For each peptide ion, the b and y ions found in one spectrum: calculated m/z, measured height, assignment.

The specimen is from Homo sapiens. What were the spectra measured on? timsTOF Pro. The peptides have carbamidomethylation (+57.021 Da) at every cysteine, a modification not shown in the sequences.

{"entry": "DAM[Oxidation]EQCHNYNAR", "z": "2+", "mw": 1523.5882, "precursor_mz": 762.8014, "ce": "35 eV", "peak_list": [[334.107,84.0,"b3"],[360.199,42.8,"y3"],[463.149,54.1,"b4"],[523.262,63.4,"y4"],[591.208,22.2,"b5"],[637.305,100.0,"y5"],[751.239,10.8,"b6"],[774.364,33.0,"y6"],[888.297,13.4,"b7"],[934.395,29.9,"y7"],[1002.340,11.3,"b8"],[1062.453,5.2,"y8"],[1165.404,5.7,"b9"],[1191.496,23.7,"y9"]]}

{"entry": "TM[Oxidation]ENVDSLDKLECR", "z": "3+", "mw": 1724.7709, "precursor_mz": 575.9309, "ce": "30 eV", "peak_list": [[249.090,33.7,"b2"],[335.150,85.6,"y2"],[353.189,58.7,"y5++"],[378.133,45.0,"b3"],[410.703,97.5,"y6++"],[464.192,100.0,"y3"],[467.245,48.1,"y7++"],[492.176,22.5,"b4"],[510.761,75.6,"y8++"],[568.274,83.1,"y9++"],[575.258,35.6,"b10++"],[577.276,84.4,"y4"],[591.244,36.3,"b5"],[617.808,42.5,"y10++"],[674.830,50.6,"y11++"],[705.371,54.4,"y5"],[739.351,51.3,"y12++"],[812.869,48.1,"y13++"],[820.398,46.2,"y6"],[933.482,25.6,"y7"],[1020.514,25.6,"y8"],[1135.541,13.1,"y9"],[1234.610,33.1,"y10"]]}

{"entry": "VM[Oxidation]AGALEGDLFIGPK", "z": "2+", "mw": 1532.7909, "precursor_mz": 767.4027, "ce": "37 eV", "peak_list": [[244.166,25.6,"y2"],[247.111,100.0,"b2"],[301.187,55.4,"y3"],[318.148,77.7,"b3"],[375.170,12.6,"b4"],[414.271,34.0,"y4"],[446.207,71.1,"b5"],[559.291,28.4,"b6"],[561.340,34.4,"y5"],[674.424,31.2,"y6"],[688.333,33.5,"b7"],[789.451,19.1,"y7"],[846.472,78.6,"y8"],[860.382,47.9,"b9"],[973.466,26.5,"b10"],[975.515,87.9,"y9"],[1088.599,42.3,"y10"],[1120.534,11.6,"b11"],[1159.636,23.3,"y11"],[1216.657,49.3,"y12"],[1287.694,40.5,"y13"]]}

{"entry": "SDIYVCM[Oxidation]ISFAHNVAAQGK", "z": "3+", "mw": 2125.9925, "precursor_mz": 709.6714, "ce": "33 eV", "peak_list": [[316.150,73.2,"b3"],[403.230,84.5,"y4"],[474.267,63.4,"y5"],[479.214,67.6,"b4"],[573.336,78.9,"y6"],[687.378,46.5,"y7"],[775.366,100.0,"y14++"],[824.437,70.4,"y8"],[824.900,33.8,"y15++"],[895.474,35.2,"y9"],[906.432,69.0,"y16++"],[1042.543,15.5,"y10"]]}

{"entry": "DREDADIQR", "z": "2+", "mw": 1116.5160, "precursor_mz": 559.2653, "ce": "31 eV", "peak_list": [[303.178,14.1,"y2"],[416.262,100.0,"y3"],[516.205,41.3,"b4"],[531.289,15.2,"y4"],[587.242,18.5,"b5"],[602.326,51.6,"y5"],[702.269,39.1,"b6"],[717.353,14.1,"y6"],[846.395,12.5,"y7"]]}

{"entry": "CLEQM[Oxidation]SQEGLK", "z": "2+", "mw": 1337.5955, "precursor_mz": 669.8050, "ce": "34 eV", "peak_list": [[274.122,33.3,"b2"],[317.218,48.1,"y3"],[403.165,39.8,"b3"],[446.261,25.0,"y4"],[531.223,71.3,"b4"],[574.320,51.9,"y5"],[661.352,50.0,"y6"],[678.259,52.8,"b5"],[808.387,24.1,"y7"],[936.445,47.2,"y8"],[1065.488,100.0,"y9"],[1178.572,47.2,"y10"],[1192.497,38.0,"b10"]]}

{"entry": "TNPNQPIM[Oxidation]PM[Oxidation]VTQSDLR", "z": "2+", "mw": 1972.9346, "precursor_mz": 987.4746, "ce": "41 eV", "peak_list": [[216.098,13.5,"b2"],[288.203,43.2,"y2"],[427.194,45.9,"b4"],[490.262,56.7,"y4"],[555.252,100.0,"b5"],[652.305,21.6,"b6"],[719.368,44.1,"y6"],[765.389,67.6,"b7"],[912.424,73.9,"b8"],[1062.525,24.3,"y9"],[1209.560,59.5,"y10"],[1419.697,18.9,"y12"]]}

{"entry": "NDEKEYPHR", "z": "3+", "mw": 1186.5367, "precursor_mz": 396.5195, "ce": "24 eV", "peak_list": [[312.178,5.1,"y2"],[351.172,47.4,"y5++"],[409.231,100.0,"y3"],[415.219,41.4,"y6++"],[479.741,44.2,"y7++"],[487.215,32.1,"b4"],[537.254,37.2,"y8++"],[572.294,35.4,"y4"],[616.257,37.2,"b5"],[701.337,93.5,"y5"]]}

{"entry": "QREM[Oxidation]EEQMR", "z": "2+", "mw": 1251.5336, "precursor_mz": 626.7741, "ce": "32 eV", "peak_list": [[285.167,42.1,"b2"],[414.210,100.0,"b3"],[434.218,52.9,"y3"],[561.245,39.3,"b4"],[563.261,45.0,"y4"],[690.288,39.3,"b5"],[692.303,52.1,"y5"],[819.330,47.9,"b6"],[839.339,34.3,"y6"],[947.389,64.3,"b7"],[968.381,47.1,"y7"],[1078.429,47.9,"b8"]]}